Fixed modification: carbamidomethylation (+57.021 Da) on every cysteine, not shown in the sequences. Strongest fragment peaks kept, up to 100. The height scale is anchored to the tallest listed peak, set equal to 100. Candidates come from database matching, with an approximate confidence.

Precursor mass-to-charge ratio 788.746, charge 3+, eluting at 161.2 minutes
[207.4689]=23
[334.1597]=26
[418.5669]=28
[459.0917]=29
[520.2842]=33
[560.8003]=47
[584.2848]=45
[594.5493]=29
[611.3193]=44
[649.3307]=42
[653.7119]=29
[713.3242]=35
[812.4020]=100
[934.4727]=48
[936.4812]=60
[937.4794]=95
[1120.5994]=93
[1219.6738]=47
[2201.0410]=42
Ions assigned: {"812.4020": "y6", "1120.5994": "b10", "936.4812": "b8", "1219.6738": "b11", "560.8003": "b10^2+", "584.2848": "y4", "611.3193": "b5", "649.3307": "y10-18^2+", "713.3242": "y5"}
Leading candidate: DRPIEPLDLAVFWVEYVM(+15.99)R (confidence 90%)
Calculated mass: 2363.1984 Da
Intensity explained: 57%
Cleavages seen: 7 of 18
Measured neutral mass: 2363.216 Da

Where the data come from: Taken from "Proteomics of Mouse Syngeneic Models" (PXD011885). Organism of origin: Mus musculus. Proteolysis was carried out with trypsin. These are HCD spectra acquired on Q Exactive.